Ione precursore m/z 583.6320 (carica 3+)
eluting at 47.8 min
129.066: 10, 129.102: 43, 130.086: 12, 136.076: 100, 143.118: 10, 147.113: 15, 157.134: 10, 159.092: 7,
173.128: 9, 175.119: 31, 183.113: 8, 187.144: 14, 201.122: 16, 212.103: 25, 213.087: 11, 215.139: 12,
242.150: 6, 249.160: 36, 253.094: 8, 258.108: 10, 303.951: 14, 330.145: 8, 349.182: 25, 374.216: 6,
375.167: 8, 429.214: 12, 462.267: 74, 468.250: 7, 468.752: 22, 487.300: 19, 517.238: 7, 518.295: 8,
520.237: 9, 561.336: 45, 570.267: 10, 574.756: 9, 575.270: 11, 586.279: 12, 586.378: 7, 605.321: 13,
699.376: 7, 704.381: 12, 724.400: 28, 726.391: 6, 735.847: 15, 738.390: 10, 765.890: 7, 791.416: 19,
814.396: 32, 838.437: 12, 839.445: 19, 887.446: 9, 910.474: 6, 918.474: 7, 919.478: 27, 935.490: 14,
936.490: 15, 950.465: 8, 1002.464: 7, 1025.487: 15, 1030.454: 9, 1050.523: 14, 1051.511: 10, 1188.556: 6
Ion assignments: 136.076 is Imm-Y; 173.128 is int LS-CO; 175.119 is y1; 183.113 is int LS-H2O; 201.122 is int LS; 212.103 is int PN; 213.087 is int DP; 349.182 is y3; 375.167 is int PNY; 462.267 is y4; 468.250 is y8++; 561.336 is y5; 586.279 is b6; 699.376 is b7; 724.400 is y6; 814.396 is b8; 838.437 is y7; 918.474 is y8-NH3; 935.490 is y8; 936.490 is y8 iso1; 1025.487 is b10; 1050.523 is y9; 1188.556 is b11
Matches: {"LKGGDDLDPNYVLSSR": "98%"}
Molecular formula: C75H121N21O27; Monoisotopic mass: 1747.8741 Da; Intensity explained: 50%; Taxon: Mus musculus; Measured neutral mass: 1747.874 Da; Order not shown by the fragments: L1-D6

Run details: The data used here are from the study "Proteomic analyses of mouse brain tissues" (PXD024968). Sample: Mus musculus. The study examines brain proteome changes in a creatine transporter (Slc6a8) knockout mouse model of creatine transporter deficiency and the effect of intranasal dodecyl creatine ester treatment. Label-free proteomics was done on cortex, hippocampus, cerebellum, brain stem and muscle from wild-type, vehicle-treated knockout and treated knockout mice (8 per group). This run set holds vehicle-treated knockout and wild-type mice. The digestion used trypsin. MS instrument: Q Exactive HF | fragmentation: HCD.